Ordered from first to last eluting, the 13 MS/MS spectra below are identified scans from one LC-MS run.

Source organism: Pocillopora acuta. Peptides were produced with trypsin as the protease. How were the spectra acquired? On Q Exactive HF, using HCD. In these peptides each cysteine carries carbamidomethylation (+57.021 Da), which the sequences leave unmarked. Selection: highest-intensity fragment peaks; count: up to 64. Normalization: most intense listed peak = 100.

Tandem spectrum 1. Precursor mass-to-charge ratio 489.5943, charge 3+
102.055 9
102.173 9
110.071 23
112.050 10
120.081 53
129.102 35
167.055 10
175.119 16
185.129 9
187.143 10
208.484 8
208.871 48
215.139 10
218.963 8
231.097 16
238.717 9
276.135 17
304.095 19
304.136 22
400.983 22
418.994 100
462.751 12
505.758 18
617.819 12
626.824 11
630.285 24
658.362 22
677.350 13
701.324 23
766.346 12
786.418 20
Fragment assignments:
* 175.119 = y1 +R
* 658.362 = y7
* 786.418 = y8 +Q
* 505.758 = y10++ +SH
* 626.824 = y12++ +EI
* 677.350 = y13++ +T
* 215.139 = b2 +LT
* 617.819 = y12-H2O++
* 187.143 = a2
* 102.055 = immonium E
* 110.071 = immonium H
Peptide: LTEISHQGIAGGQR (confidence 90%)
PTMs: none | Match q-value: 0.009

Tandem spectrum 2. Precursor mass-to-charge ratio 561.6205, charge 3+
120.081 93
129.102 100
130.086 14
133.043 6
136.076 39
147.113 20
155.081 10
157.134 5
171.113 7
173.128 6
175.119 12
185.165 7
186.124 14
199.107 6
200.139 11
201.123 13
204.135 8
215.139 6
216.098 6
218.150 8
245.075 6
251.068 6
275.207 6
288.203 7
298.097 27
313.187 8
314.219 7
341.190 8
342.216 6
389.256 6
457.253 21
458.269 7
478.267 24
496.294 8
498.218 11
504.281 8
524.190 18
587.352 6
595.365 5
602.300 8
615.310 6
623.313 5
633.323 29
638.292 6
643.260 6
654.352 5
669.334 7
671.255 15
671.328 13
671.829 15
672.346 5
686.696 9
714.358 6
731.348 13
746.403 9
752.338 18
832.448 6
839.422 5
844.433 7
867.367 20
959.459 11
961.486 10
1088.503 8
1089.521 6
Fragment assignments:
* 147.113 = y1 +K
* 204.135 = y2 +G
* 341.190 = y3 +H
* 602.300 = y5 +NF
* 731.348 = y6 +E
* 844.433 = y7 +L
* 959.459 = y8 +D
* 1088.503 = y9 +E
* 671.328 = y12++ +PGV
* 186.124 = b2 +GK
* 342.216 = b4 +GV
* 496.294 = b6 +PG
* 595.365 = b7 +V
* 839.422 = b9 +ED
* 671.829 = b13++
* 129.102 = y1-H2O
* 130.086 = y1-NH3
* 314.219 = a4
* 498.218 = PGVED internal
* 120.081 = immonium F
Peptide: GKGVPGVEDLENFHGK (confidence 99%)
PTMs: none | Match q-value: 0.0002
Another precursor seems to contribute: HCPEFFDGGCPYAK, charge 3, m/z 562.23; its peaks: y2 218.150, b2 298.097, y4 478.267, b4 524.190, y7 752.338, y8 867.367

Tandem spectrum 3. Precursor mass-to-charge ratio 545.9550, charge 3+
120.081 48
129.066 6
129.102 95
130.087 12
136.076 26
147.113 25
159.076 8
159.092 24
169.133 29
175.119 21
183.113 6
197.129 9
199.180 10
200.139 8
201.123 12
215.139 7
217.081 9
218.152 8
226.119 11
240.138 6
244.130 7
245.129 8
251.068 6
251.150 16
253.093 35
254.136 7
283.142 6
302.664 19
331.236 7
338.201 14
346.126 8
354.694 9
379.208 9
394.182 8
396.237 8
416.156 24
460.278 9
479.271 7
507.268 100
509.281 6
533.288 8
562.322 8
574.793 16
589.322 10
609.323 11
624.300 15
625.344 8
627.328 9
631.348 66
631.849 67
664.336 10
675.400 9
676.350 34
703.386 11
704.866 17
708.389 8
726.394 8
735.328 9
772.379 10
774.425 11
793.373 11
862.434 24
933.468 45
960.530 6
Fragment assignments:
* 147.113 = y1 +K
* 218.152 = y2 +A
* 331.236 = y3 +L
* 460.278 = y4 +E
* 589.322 = y5 +E
* 676.350 = y6 +S
* 862.434 = y7 +W
* 933.468 = y8 +A
* 251.150 = b2 +IH
* 379.208 = b4 +GA
* 507.268 = b5 +Q
* 254.136 = b5++
* 302.664 = b6++ +P
* 703.386 = b7 +V
* 774.425 = b8 +A
* 129.102 = y1-H2O
* 130.087 = y1-NH3
* 200.139 = y2-H2O
* 201.123 = y2-NH3
* 245.129 = b5-H2O++
* 479.271 = a5
* 346.126 = SEE internal
* 394.182 = HGAQ internal
* 159.092 = immonium W
Peptide: IHGAQPVAWSEELAK (confidence 99%)
PTMs: none | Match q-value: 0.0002

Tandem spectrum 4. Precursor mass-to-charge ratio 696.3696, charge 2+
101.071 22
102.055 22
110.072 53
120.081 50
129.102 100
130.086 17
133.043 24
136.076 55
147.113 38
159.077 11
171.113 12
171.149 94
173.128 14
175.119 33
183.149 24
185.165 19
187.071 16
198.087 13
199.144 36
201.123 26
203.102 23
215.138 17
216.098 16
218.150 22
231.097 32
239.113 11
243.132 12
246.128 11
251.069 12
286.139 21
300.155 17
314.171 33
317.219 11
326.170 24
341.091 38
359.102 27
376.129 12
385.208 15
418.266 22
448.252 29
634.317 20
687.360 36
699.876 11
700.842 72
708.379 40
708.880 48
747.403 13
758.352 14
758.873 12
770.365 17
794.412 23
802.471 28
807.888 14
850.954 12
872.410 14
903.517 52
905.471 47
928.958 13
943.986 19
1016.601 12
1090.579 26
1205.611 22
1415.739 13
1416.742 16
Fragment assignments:
* 147.113 = y1 +K
* 218.150 = y2 +A
* 317.219 = y3 +V
* 418.266 = y4 +T
* 802.471 = y8
* 903.517 = y9 +T
* 1016.601 = y10 +I
* 216.098 = b2 +QS
* 376.129 = b3 +C
* 129.102 = y1-H2O
* 130.086 = y1-NH3
* 201.123 = y2-NH3
* 198.087 = b2-H2O
* 359.102 = b3-NH3
* 101.071 = a1
* 687.360 = p-H2O++
* 286.139 = GDL internal
* 385.208 = GDLV internal
* 133.043 = immonium C(cam)
Peptide: QSCITGDLVTVAK (confidence 90%)
PTMs: only the fixed ones | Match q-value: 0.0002

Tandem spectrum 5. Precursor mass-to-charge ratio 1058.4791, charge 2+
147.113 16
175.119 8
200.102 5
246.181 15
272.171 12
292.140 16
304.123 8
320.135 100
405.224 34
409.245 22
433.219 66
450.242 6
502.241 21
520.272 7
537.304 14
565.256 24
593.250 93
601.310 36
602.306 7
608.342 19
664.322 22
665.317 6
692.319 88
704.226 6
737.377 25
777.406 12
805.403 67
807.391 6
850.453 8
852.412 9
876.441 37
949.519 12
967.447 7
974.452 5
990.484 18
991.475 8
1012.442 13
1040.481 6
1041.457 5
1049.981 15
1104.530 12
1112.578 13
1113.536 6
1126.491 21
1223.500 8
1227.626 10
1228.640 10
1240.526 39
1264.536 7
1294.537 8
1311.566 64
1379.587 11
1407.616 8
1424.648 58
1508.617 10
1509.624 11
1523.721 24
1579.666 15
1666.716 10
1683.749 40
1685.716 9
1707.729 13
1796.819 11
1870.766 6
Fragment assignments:
* 147.113 = y1 +K
* 246.181 = y2 +V
* 409.245 = y3 +Y
* 537.304 = y4 +Q
* 608.342 = y5 +A
* 737.377 = y6 +E
* 852.412 = y7 +D
* 1012.442 = y8 +C
* 1126.491 = y9 +N
* 1240.526 = y10 +N
* 1311.566 = y11 +A
* 1424.648 = y12 +L
* 1523.721 = y13 +V
* 1683.749 = y14 +C
* 1796.819 = y15 +L
* 967.447 = y16++ +H
* 320.135 = b3 +(pyro)-QAH
* 433.219 = b4 +L
* 593.250 = b5 +C
* 692.319 = b6 +V
* 805.403 = b7 +L
* 876.441 = b8 +A
* 990.484 = b9 +N
* 1104.530 = b10 +N
* 1379.587 = b12 +CD
* 1508.617 = b13 +E
* 1579.666 = b14 +A
* 1707.729 = b15 +Q
* 520.272 = y4-NH3
* 1223.500 = y10-NH3
* 1294.537 = y11-NH3
* 1407.616 = y12-NH3
* 1666.716 = y14-NH3
* 292.140 = a3
* 405.224 = a4
* 565.256 = a5
* 664.322 = a6
* 777.406 = a7
* 200.102 = AQ internal
* 1509.624 = b13 isotope
Peptide: (pyro)-QAHLCVLANNCDEAQYVK (confidence 99%)
PTMs: cyclisation to pyroglutamate on the N-terminus | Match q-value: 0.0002

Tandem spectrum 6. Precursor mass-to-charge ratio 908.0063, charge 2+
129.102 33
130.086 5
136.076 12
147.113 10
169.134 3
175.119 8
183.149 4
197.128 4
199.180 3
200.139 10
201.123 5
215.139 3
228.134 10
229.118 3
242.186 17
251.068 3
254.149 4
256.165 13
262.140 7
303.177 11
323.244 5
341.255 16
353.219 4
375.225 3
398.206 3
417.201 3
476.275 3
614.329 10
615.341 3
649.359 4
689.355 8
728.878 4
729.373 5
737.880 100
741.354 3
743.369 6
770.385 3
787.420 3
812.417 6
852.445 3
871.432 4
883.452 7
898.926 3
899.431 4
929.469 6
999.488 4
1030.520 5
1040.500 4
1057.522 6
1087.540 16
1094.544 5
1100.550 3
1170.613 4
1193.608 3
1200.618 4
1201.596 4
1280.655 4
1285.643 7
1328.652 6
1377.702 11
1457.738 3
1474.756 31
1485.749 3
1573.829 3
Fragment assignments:
* 147.113 = y1 +K
* 262.140 = y2 +D
* 375.225 = y3 +L
* 476.275 = y4 +T
* 852.445 = y7 +FTQ
* 1094.544 = y9 +NQ
* 1193.608 = y10 +V
* 1280.655 = y11 +S
* 1377.702 = y12 +P
* 689.355 = y12++
* 1474.756 = y13 +P
* 737.880 = y13++
* 1573.829 = y14 +V
* 787.420 = y14++
* 242.186 = b2 +LK
* 341.255 = b3 +V
* 129.102 = y1-H2O
* 130.086 = y1-NH3
* 1457.738 = y13-NH3
* 728.878 = y13-H2O++
* 729.373 = y13-NH3++
* 323.244 = b3-H2O
* 169.134 = VP-CO internal
* 197.128 = VP internal
* 201.123 = LD-CO internal
* 215.139 = TL internal
* 229.118 = LD internal
* 398.206 = PSVN internal
Peptide: LKVPPSVNQFTQTLDK (confidence 99%)
PTMs: none | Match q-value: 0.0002

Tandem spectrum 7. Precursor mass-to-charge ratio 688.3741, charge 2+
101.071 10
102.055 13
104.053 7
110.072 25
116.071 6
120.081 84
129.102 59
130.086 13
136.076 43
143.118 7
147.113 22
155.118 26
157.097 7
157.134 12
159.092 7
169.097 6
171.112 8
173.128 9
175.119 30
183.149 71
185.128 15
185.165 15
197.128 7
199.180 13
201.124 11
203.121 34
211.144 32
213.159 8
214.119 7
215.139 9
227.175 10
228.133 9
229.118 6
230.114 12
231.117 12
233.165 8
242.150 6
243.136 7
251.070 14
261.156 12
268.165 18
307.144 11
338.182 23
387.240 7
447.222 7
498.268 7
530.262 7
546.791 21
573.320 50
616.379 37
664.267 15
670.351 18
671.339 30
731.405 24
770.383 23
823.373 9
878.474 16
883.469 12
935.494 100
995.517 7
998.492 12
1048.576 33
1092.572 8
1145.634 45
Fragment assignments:
* 175.119 = y1 +R
* 616.379 = y6
* 731.405 = y7 +D
* 878.474 = y8 +F
* 935.494 = y9 +G
* 1048.576 = y10 +L
* 1145.634 = y11 +P
* 573.320 = y11++
* 231.117 = b2 +VM
* 203.121 = a2
* 268.165 = PLG internal
* 530.262 = PLGFD internal
* 104.053 = immonium M
* 120.081 = immonium F
Peptide: VMPLGFDGTGIIR (confidence 99%)
PTMs: none | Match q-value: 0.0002

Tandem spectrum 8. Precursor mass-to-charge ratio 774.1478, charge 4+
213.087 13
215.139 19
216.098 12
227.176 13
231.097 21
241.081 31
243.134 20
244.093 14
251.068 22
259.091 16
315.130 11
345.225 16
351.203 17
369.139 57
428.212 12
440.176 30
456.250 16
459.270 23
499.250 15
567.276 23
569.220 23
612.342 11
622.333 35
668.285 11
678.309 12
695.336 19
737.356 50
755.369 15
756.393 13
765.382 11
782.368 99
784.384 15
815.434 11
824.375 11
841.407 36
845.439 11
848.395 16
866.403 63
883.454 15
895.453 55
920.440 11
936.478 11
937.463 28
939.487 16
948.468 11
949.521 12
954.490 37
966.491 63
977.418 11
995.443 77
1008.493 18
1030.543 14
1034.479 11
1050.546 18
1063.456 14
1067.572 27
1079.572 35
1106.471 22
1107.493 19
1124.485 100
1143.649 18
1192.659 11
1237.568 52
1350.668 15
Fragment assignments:
* 351.203 = y3 +FGK
* 567.276 = y5 +TD
* 695.336 = y6 +Q
* 782.368 = y7 +S
* 895.453 = y8 +I
* 966.491 = y9 +A
* 1079.572 = y10 +L
* 1192.659 = y11 +L
* 259.091 = b2 +EE
* 678.309 = y6-NH3
* 241.081 = b2-H2O
* 369.139 = b3-H2O
* 440.176 = b4-H2O
* 569.220 = b5-H2O
* 668.285 = b6-H2O
* 231.097 = a2
* 428.212 = QAEV internal
Peptide: EEQAEVADPKDLDKVSFLLAISQTDFGK (confidence 90%)
PTMs: none | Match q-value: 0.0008

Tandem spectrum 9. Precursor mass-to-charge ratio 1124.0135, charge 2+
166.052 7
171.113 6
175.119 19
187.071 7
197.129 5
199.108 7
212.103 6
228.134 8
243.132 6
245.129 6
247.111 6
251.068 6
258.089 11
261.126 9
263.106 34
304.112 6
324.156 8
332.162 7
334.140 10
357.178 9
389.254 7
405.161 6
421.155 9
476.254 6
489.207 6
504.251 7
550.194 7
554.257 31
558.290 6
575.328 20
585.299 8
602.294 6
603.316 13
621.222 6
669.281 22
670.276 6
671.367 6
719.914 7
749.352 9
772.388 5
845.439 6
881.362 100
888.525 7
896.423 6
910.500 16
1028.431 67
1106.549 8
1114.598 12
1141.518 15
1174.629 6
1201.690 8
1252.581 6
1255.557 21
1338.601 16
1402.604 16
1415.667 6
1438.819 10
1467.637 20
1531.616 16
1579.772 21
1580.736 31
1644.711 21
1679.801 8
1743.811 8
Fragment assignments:
* 175.119 = y1 +R
* 554.257 = y4 +SYE
* 669.281 = y5 +D
* 881.362 = y7 +PD
* 1028.431 = y8 +F
* 1141.518 = y9 +I
* 1255.557 = y10 +N
* 1402.604 = y11 +M(ox)
* 1531.616 = y12 +E
* 1644.711 = y13 +L
* 1743.811 = y14 +V
* 171.113 = b2 +GL
* 228.134 = b3 +G
* 357.178 = b4 +E
* 504.251 = b5 +F
* 603.316 = b6 +V
* 845.439 = b8 +LE
* 1338.601 = y11-CH4SO
* 1467.637 = y12-CH4SO
* 1679.801 = y14-CH4SO
* 585.299 = b6-H2O
* 476.254 = a5
* 187.071 = GE internal
* 243.132 = LE internal
* 245.129 = FP internal
* 334.140 = GEF internal
Peptide: GLGEFVLEM(ox)NIFPDDSYER (confidence 99%)
PTMs: oxidation on M9 | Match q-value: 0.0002

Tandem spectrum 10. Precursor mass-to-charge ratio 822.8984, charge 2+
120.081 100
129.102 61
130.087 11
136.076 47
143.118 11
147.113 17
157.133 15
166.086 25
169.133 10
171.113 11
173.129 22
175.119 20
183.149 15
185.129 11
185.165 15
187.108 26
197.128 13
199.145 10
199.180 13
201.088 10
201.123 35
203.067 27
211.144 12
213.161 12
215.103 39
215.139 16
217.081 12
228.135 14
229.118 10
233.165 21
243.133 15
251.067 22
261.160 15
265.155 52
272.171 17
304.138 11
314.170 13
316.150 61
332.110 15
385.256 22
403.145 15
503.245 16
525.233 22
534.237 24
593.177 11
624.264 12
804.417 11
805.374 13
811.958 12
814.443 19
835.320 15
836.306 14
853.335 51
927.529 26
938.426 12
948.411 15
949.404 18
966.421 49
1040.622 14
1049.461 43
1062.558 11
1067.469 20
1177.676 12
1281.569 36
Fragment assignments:
* 166.086 = y1 +F
* 265.155 = y2 +V
* 261.160 = b2 +IF
* 624.264 = b5 +DTM(ox)
* 853.335 = b7 +ND
* 966.421 = b8 +I
* 1067.469 = b9 +T
* 1281.569 = b11 +VD
* 835.320 = b7-H2O
* 836.306 = b7-NH3
* 948.411 = b8-H2O
* 949.404 = b8-NH3
* 1049.461 = b9-H2O
* 233.165 = a2
* 938.426 = a8
* 314.170 = VDV internal
* 316.150 = TVD internal
* 120.081 = immonium F
Peptide: IFDTM(ox)NDITVDVVF (confidence 99%)
PTMs: oxidation on M5 | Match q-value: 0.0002

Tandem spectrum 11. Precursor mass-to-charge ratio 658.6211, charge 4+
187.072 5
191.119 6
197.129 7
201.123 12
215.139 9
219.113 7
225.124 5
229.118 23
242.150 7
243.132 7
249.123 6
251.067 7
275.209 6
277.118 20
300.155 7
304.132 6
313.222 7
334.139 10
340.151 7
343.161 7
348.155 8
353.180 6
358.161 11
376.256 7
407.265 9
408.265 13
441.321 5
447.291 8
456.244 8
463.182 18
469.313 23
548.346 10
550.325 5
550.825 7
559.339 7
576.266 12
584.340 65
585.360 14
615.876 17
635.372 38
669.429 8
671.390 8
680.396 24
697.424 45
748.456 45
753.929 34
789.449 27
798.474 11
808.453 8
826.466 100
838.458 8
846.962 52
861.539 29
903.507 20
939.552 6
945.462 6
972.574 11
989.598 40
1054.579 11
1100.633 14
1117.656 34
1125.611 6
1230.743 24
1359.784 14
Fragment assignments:
* 275.209 = y2 +KK
* 376.256 = y3 +T
* 447.291 = y4 +A
* 548.346 = y5 +T
* 635.372 = y6 +S
* 748.456 = y7 +L
* 861.539 = y8 +I
* 989.598 = y9 +Q
* 1117.656 = y10 +Q
* 1230.743 = y11 +L
* 615.876 = y11++
* 1359.784 = y12 +E
* 680.396 = y12++
* 753.929 = y13++ +F
* 789.449 = y14++ +A
* 846.962 = y15++ +D
* 903.507 = y16++ +I
* 313.222 = b3 +KLA
* 469.313 = b5 +GV
* 584.340 = b6 +D
* 697.424 = b7 +L
* 826.466 = b8 +E
* 939.552 = b9 +I
* 1054.579 = b10 +D
* 1125.611 = b11 +A
* 972.574 = y9-NH3
* 1100.633 = y10-NH3
* 550.325 = y10-H2O++
* 550.825 = y10-NH3++
* 671.390 = y12-H2O++
* 808.453 = b8-H2O
* 441.321 = a5
* 669.429 = a7
* 798.474 = a8
* 187.072 = DA internal
* 191.119 = AF-CO internal
* 201.123 = LS internal
* 215.139 = LE-CO internal
* 219.113 = AF internal
* 225.124 = LE-H2O internal
* 229.118 = DL internal
* 242.150 = LQ internal
* 243.132 = LE internal
* 249.123 = FE-CO internal
* 277.118 = FE internal
* 300.155 = IDA internal
* 334.139 = DAF internal
* 340.151 = DLE-H2O internal
* 343.161 = AGVD internal
* 348.155 = AFE internal
* 358.161 = DLE internal
* 463.182 = DAFE internal
Peptide: KLAGVDLEIDAFELQQILSTATKK (confidence 99%)
PTMs: none | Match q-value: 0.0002

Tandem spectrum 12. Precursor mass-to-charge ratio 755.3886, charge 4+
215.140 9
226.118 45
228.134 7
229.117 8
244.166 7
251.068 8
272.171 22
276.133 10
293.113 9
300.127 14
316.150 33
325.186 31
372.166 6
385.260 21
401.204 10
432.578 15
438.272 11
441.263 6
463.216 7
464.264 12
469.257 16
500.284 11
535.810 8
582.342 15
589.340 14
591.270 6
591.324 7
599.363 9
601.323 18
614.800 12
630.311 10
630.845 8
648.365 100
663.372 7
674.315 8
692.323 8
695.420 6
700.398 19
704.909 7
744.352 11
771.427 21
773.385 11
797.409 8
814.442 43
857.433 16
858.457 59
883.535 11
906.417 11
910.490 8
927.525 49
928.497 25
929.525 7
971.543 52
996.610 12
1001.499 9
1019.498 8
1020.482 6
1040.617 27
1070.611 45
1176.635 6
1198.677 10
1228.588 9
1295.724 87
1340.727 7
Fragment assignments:
* 464.264 = y4
* 601.323 = y5 +H
* 771.427 = y7 +GL
* 858.457 = y8 +S
* 971.543 = y9 +I
* 1070.611 = y10 +V
* 535.810 = y10++
* 1198.677 = y11 +Q
* 1295.724 = y12 +P
* 648.365 = y12++
* 432.578 = y12+++
* 704.909 = y13++ +I
* 316.150 = b3 +SDI
* 463.216 = b4 +F
* 591.270 = b5 +Q
* 692.323 = b6 +T
* 906.417 = b8 +VD
* 1019.498 = b9 +L
* 591.324 = y11-NH3++
* 910.490 = y17-NH3++
* 674.315 = b6-H2O
* 773.385 = b7-H2O
* 1001.499 = b9-H2O
* 226.118 = PQ internal
* 228.134 = NI internal
* 229.117 = DI internal
* 276.133 = FQ internal
* 293.113 = YE internal
* 325.186 = NIP internal
* 438.272 = IPQV internal
* 469.257 = LHAF internal
Peptide: SDIFQTVDLYEGQNIPQVISGLHAFAR (confidence 99%)
PTMs: none | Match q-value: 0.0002

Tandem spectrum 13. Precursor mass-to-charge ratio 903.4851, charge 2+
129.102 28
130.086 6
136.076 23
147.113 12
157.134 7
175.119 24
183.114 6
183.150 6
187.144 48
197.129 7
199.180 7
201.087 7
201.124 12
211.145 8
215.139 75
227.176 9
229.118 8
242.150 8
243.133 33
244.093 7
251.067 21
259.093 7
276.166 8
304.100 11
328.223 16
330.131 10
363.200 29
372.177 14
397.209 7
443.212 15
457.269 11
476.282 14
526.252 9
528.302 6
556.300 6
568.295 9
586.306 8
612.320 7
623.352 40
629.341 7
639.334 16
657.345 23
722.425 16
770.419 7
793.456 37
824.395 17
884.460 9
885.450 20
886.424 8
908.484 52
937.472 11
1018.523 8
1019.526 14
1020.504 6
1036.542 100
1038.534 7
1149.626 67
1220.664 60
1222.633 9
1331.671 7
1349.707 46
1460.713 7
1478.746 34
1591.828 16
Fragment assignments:
* 175.119 = y1 +R
* 276.166 = y2 +T
* 363.200 = y3 +S
* 476.282 = y4 +L
* 623.352 = y5 +F
* 722.425 = y6 +V
* 793.456 = y7 +A
* 908.484 = y8 +D
* 1036.542 = y9 +Q
* 1149.626 = y10 +I
* 1220.664 = y11 +A
* 1349.707 = y12 +E
* 1478.746 = y13 +E
* 1591.828 = y14 +L
* 215.139 = b2 +TL
* 328.223 = b3 +L
* 457.269 = b4 +E
* 586.306 = b5 +E
* 657.345 = b6 +A
* 1018.523 = y9-H2O
* 197.129 = b2-H2O
* 568.295 = b5-H2O
* 639.334 = b6-H2O
* 187.144 = a2
* 183.114 = LS-H2O internal
* 199.180 = LL-CO internal
* 201.087 = EA internal
* 201.124 = LS internal
* 227.176 = LL internal
* 242.150 = IQ internal
* 243.133 = LE internal
* 244.093 = QD internal
* 259.093 = EE internal
* 330.131 = EEA internal
* 372.177 = LEE internal
* 443.212 = LEEA internal
Peptide: TLLEEAIQDAVFLSTR (confidence 99%)
PTMs: none | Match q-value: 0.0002